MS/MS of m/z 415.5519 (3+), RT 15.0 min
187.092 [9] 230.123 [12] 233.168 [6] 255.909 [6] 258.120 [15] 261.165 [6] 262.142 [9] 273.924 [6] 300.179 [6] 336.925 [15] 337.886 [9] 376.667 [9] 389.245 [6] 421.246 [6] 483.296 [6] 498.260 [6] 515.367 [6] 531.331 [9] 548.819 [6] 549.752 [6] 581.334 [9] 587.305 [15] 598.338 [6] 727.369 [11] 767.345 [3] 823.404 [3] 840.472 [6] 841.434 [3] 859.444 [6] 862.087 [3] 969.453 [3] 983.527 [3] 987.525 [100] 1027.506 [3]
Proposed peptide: AWFLEHAKDK (0.99)
Modified residues: none
Precursor error: -0.9 ppm
Backbone bonds with an ion: 6 of 9
Observed mass: 1243.634 Da
Fragment matches:
y2+ 262.142
y5+ 598.338
y6+ 727.369
y7+ 840.472
y8+ 987.525
y9++ 587.305
b2+ 258.120
b8+ 983.527

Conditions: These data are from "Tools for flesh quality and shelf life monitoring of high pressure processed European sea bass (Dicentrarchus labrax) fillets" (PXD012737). Taxonomy: Dicentrarchus labrax. Myofibrillar (Tris/DTT/SDS) or sarcoplasmic (Tris) muscle extracts, acrylamide alkylation, short-GeLC in-gel trypsin digestion, C18 cleanup; nanoLC ChromXP C18 45 min gradient, TripleTOF 5600, IDA library of pooled mixture then SWATH per pool. Peptides were generated by digestion with trypsin. The instrument used was TripleTOF 5600.